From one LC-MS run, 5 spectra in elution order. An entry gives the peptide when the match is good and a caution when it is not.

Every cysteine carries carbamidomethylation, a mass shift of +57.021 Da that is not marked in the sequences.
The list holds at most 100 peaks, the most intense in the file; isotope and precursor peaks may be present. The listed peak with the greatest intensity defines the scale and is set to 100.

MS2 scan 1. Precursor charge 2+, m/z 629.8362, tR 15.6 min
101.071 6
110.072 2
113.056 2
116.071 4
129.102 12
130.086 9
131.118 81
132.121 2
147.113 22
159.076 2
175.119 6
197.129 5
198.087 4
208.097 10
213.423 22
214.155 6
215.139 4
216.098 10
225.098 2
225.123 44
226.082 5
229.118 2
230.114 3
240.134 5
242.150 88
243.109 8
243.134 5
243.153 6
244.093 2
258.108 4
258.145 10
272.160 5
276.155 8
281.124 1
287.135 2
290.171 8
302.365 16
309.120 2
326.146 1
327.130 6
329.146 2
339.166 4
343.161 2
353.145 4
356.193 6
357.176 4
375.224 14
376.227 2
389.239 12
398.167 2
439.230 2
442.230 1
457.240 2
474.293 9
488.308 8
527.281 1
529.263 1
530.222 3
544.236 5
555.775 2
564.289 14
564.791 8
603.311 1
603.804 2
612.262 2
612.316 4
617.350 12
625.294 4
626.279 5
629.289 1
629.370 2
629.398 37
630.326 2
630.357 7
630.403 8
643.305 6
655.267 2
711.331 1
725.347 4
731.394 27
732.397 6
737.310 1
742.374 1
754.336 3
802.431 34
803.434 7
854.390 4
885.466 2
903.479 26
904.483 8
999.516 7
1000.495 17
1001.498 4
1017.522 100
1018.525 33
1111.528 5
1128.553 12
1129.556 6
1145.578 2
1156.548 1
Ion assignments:
  147.113 y1
  290.171 y2
  389.239 y3
  488.308 y4
  617.350 y5
  731.394 y6
  802.431 y7
  903.479 y8
  1017.522 y9
  1145.578 y10
  242.150 b2
  356.193 b3
  457.240 b4
  129.102 y1-H2O
  130.086 y1-NH3
  272.160 y2-H2O
  885.466 y8-H2O
  999.516 y9-H2O
  1000.495 y9-NH3
  1128.553 y10-NH3
  564.289 y10-H2O^2+
  225.123 b2-NH3
  339.166 b3-NH3
  439.230 b4-H2O
  625.294 b6-NH3
  754.336 b7-NH3
  214.155 a2
  198.087 internal-NT-H2O
  215.139 internal-VE(+14.02)-CO
  216.098 internal-NT
  226.082 internal-NE-H2O
  229.118 internal-EV
  243.109 internal-QN
  243.134 internal-VE(+14.02)
  244.093 internal-NE
  287.135 internal-NTA
  343.161 internal-NEV
  442.230 internal-NEVV
  101.071 imm(Q)
  243.153 b2 13C
  564.791 y10-H2O^2+ 13C
  732.397 y6 13C
  803.434 y7 13C
  904.483 y8 13C
  1001.498 y9-NH3 13C
  1018.525 y9 13C
  1129.556 y10-NH3 13C
Match: LQNTANEVVE(+14.02)K [0.75] / LQNTANE(+14.02)VVEK [0.10]
Observed mass: 1257.658 Da

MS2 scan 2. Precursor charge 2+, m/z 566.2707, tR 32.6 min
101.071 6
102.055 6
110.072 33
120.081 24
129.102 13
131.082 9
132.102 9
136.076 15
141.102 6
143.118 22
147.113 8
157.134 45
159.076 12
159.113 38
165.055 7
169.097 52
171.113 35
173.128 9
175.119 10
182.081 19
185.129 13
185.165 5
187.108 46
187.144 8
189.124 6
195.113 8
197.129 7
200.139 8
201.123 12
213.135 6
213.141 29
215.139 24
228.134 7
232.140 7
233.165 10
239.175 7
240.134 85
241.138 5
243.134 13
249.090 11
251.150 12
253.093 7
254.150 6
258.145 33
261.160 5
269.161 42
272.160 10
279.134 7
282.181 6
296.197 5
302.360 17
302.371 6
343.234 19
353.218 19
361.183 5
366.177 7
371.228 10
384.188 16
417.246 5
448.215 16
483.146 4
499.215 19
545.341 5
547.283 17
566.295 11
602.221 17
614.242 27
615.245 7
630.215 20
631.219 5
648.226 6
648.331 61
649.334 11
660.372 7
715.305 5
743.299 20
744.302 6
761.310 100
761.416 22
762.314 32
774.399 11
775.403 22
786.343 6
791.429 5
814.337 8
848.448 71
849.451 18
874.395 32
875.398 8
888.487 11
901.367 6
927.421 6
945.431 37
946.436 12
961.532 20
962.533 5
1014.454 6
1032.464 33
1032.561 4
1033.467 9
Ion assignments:
  132.102 y1
  269.161 y2
  384.188 y3
  499.215 y4
  614.242 y5
  761.310 y6
  874.395 y7
  945.431 y8
  1032.464 y9
  187.108 b2
  258.145 b3
  371.228 b4
  251.150 y2-H2O
  366.177 y3-H2O
  743.299 y6-H2O
  927.421 y8-H2O
  1014.454 y9-H2O
  169.097 b2-H2O
  240.134 b3-H2O
  353.218 b4-H2O
  159.113 a2
  343.234 a4
  131.082 internal-SA-CO
  157.134 internal-AI-CO
  159.076 internal-SA
  185.129 internal-AI
  233.165 internal-IF-CO
  253.093 internal-DH
  254.150 internal-SAI-H2O
  261.160 internal-IF
  272.160 internal-SAI
  483.146 internal-DDDH
  110.072 imm(H)
  120.081 imm(F)
  241.138 b3-H2O 13C
  615.245 y5 13C
  744.302 y6-H2O 13C
  762.314 y6 13C
  875.398 y7 13C
  946.436 y8 13C
  1033.467 y9 13C
Match: VSAIFDDDHI [0.99]
Cleavages seen: 9 of 9
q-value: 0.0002
Protein match: Signal recognition particle receptor FtsY (ftsY, A0A4V4PB81)
Species: Legionella pneumophila
Observed mass: 1130.527 Da

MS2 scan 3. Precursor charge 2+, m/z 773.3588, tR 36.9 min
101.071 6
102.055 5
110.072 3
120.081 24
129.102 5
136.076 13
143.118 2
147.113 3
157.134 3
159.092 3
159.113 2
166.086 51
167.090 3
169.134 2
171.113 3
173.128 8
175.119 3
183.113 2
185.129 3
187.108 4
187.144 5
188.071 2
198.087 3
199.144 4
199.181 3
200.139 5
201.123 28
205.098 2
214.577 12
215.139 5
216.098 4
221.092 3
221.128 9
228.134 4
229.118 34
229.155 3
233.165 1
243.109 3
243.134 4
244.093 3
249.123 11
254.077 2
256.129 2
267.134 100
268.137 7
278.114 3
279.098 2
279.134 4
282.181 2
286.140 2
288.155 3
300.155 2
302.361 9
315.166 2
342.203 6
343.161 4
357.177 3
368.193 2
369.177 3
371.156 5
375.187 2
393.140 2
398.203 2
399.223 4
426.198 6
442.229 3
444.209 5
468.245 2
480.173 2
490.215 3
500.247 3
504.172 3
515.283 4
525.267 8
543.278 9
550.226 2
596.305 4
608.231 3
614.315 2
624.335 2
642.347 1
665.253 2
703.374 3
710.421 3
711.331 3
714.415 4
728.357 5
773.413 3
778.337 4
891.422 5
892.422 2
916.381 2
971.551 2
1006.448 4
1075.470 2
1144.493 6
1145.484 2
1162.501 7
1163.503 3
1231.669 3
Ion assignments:
  166.086 y1
  267.134 y2
  229.118 b2
  342.203 b3
  399.223 b4
  614.315 b6
  728.357 b7
  891.422 b8
  1006.448 b9
  249.123 y2-H2O
  468.245 b5-H2O
  596.305 b6-H2O
  711.331 b7-NH3
  1075.470 b10-H2O
  1162.501 b11-H2O
  201.123 a2
  143.118 internal-LG-CO
  159.113 internal-SV-CO
  171.113 internal-LG
  187.108 internal-SV
  198.087 internal-SQ-H2O
  215.139 internal-EL-CO
  216.098 internal-SQ
  243.109 internal-QN
  243.134 internal-EL
  278.114 internal-NY
  279.098 internal-YD
  288.155 internal-SVT
  300.155 internal-ELG
  375.187 internal-SSVT
  393.140 internal-NYD
  480.173 internal-NYDS
  101.071 imm(Q)
  102.055 imm(E)
  120.081 imm(F)
  136.076 imm(Y)
  167.090 y1 13C
  268.137 y2 13C
  892.422 b8 13C
  1163.503 b11-H2O 13C
Match: VELGSQNYDSSVTF [0.99]
Cleavages seen: 9 of 13
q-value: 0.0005
Observed mass: 1544.703 Da

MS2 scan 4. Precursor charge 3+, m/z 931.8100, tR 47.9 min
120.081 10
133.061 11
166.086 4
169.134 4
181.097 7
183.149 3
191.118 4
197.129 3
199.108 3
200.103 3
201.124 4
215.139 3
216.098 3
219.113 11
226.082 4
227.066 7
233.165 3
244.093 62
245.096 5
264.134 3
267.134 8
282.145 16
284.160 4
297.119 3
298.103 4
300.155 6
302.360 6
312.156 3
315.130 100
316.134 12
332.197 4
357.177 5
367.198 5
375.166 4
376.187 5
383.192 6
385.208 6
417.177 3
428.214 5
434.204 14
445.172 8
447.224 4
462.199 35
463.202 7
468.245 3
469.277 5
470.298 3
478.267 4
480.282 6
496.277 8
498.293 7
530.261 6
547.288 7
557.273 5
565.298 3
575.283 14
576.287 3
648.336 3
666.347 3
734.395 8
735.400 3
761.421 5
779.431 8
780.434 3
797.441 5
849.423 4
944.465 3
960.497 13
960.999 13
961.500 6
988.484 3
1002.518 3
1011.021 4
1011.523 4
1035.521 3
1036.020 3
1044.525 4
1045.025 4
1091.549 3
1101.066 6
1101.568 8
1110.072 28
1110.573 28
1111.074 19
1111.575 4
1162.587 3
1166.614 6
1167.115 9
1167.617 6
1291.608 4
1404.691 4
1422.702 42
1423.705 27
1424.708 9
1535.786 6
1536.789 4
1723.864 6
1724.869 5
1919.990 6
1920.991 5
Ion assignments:
  469.277 y4
  734.395 y6
  849.423 y7
  1091.549 y9
  1162.587 y10
  1422.702 y12
  1535.786 y13
  1723.864 y15
  1919.990 y17
  960.497 y17^2+
  1011.021 y18^2+
  1110.072 y20^2+
  1166.614 y21^2+
  244.093 b2
  315.130 b3
  462.199 b4
  575.283 b5
  1404.691 y12-H2O
  1101.066 y20-H2O^2+
  226.082 b2-H2O
  227.066 b2-NH3
  297.119 b3-H2O
  298.103 b3-NH3
  445.172 b4-NH3
  557.273 b5-H2O
  216.098 a2
  434.204 a4
  547.288 a5
  169.134 internal-PV-CO
  181.097 internal-PT-H2O
  191.118 internal-AF-CO
  197.129 internal-PV
  199.108 internal-PT
  200.103 internal-QA
  201.124 internal-SI
  215.139 internal-TL
  219.113 internal-AF
  282.145 internal-PTT-H2O
  284.160 internal-PVS
  300.155 internal-PTT
  332.197 internal-AFL
  385.208 internal-TPVS
  496.277 internal-PTTPV
  498.293 internal-PVSTL
  120.081 imm(F)
  245.096 b2 13C
  316.134 b3 13C
  463.202 b4 13C
  576.287 b5 13C
  735.400 y6 13C
  960.999 y17^2+ 13C
  961.500 y17^2+ 13C2
  1011.523 y18^2+ 13C
  1101.568 y20-H2O^2+ 13C
  1110.573 y20^2+ 13C
  1111.074 y20^2+ 13C2
  1111.575 y20^2+ 13C3
  1167.115 y21^2+ 13C
  1167.617 y21^2+ 13C2
  1423.705 y12 13C
  1424.708 y12 13C2
  1536.789 y13 13C
  1724.869 y15 13C
  1920.991 y17 13C
Match: DQAFLPTTPVSTLPYAEIDHQHSIL [0.99]
Cleavages seen: 14 of 24
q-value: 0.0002
Observed mass: 2792.408 Da

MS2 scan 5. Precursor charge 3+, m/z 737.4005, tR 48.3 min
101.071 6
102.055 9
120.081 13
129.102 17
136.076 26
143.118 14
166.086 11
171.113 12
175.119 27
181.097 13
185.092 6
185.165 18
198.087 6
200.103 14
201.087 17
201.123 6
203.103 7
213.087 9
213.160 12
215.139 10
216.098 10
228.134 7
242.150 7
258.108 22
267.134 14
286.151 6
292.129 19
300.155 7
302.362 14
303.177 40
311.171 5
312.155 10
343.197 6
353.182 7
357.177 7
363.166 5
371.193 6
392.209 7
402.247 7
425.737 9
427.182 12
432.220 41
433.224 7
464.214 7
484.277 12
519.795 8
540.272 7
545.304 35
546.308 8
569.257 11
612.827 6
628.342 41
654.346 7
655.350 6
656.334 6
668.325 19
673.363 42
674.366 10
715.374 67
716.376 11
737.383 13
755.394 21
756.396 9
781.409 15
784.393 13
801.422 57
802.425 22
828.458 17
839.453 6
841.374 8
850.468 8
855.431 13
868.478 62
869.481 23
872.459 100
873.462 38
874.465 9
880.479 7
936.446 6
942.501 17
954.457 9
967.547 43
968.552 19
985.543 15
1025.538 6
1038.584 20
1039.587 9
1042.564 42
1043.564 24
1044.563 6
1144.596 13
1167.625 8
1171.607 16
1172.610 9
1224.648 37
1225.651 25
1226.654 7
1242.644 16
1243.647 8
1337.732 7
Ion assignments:
  175.119 y1
  303.177 y2
  432.220 y3
  545.304 y4
  673.363 y5
  801.422 y6
  872.459 y7
  985.543 y8
  1042.564 y9
  1171.607 y10
  1242.644 y11
  654.346 b6
  755.394 b7
  868.478 b8
  967.547 b9
  484.277 b9^2+
  1038.584 b10
  519.795 b10^2+
  1167.625 b11
  1224.648 b12
  612.827 b12^2+
  1337.732 b13
  286.151 y2-NH3
  656.334 y5-NH3
  784.393 y6-NH3
  392.209 y6-H2O^2+
  855.431 y7-NH3
  1025.538 y9-NH3
  850.468 b8-H2O
  425.737 b8-H2O^2+
  880.479 b17-H2O^2+
  143.118 internal-VA-CO
  171.113 internal-VA
  185.165 internal-LV-CO
  200.103 internal-AQ
  201.087 internal-AE
  213.160 internal-LV
  215.139 internal-TL
  242.150 internal-QL
  258.108 internal-EQ
  300.155 internal-LDA
  353.182 internal-QLE-H2O
  357.177 internal-VAEG
  371.193 internal-QLE
  101.071 imm(Q)
  102.055 imm(E)
  433.224 y3 13C
  546.308 y4 13C
  655.350 b6 13C
  674.366 y5 13C
  756.396 b7 13C
  802.425 y6 13C
  869.481 b8 13C
  873.462 y7 13C
  874.465 y7 13C2
  968.552 b9 13C
  1039.587 b10 13C
  1043.564 y9 13C
  1044.563 y9 13C2
  1172.610 y10 13C
  1225.651 b12 13C
  1226.654 b12 13C2
  1243.647 y11 13C
Match: KPELDATLVAEGIAQQLEQR via the M+1 peak [0.99]
Cleavages seen: 14 of 19
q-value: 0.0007
Protein match: Small ribosomal subunit protein uS3 (rpsC, Q5ZYN7)
Species: Legionella pneumophila
Observed mass: 2209.180 Da (M+1 peak)

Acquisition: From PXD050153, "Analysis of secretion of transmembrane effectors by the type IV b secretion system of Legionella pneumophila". The sample originates from Legionella pneumophila. The study asks how transmembrane-domain effectors of Legionella pneumophila are secreted by the type IVb (Dot/Icm) secretion system. Bacterial crude membranes were separated on a sucrose density gradient into 12 fractions, and fractions were analysed by in-gel digestion and LC-MS/MS to profile effector localisation. Some inner membrane samples were urea-extracted before analysis. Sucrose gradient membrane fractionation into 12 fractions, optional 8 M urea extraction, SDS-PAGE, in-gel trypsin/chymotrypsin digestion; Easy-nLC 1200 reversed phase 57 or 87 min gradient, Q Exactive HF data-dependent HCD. Cleaved with trypsin. Fragmentation was carried out by HCD.